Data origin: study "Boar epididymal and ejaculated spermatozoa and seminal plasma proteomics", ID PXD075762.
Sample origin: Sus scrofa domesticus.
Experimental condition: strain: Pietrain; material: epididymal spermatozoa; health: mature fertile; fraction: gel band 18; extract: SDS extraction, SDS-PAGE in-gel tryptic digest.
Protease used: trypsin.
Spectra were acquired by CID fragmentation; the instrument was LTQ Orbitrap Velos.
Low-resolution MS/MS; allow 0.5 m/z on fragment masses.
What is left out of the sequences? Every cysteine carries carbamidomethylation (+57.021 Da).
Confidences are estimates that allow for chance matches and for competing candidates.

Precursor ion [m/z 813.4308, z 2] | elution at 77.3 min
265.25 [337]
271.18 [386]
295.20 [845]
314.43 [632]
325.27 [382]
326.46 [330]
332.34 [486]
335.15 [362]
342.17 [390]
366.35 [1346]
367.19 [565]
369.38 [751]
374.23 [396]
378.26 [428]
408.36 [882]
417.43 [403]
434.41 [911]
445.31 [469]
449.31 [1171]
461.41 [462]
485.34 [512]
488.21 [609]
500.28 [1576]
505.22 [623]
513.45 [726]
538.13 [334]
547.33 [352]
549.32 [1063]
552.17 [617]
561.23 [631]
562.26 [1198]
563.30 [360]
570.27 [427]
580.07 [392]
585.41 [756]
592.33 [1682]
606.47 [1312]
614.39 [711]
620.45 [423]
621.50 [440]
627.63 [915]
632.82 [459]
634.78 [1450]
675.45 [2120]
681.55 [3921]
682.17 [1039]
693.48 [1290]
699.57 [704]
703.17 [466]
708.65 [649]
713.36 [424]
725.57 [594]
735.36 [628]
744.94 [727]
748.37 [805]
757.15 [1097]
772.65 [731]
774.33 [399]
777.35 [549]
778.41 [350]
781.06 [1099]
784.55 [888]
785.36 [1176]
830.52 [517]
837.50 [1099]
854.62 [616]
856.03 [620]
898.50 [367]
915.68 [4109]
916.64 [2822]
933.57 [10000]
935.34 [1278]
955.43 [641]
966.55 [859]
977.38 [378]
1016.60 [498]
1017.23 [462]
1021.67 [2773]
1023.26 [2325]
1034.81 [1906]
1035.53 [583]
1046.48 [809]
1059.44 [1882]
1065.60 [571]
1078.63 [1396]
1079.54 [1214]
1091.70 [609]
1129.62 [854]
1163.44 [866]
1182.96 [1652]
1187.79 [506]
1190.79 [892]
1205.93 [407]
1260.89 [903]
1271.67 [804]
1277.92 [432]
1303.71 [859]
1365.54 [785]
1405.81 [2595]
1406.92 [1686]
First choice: FFALLTPTWKAETT
Posterior probability: 99%
Alternatives: nothing close
Modifications: none
Theoretical neutral mass: 1624.8501 Da
Precursor error: -1.9 ppm
Identified fragments: 933.57 is y8; 1405.81 is b12; 675.45 is b6-18; 1034.81 is y9; 1406.92 is b12 isotope; 592.33 is b5; 366.35 is b3; 693.48 is b6; 549.32 is y5; 1260.89 is y11; 1129.62 is y10-18; 295.20 is b2; 772.65 is b7-18; 735.36 is y6; 1187.79 is b10-18; 1016.60 is y9-18; 461.41 is b4-18; 1205.93 is b10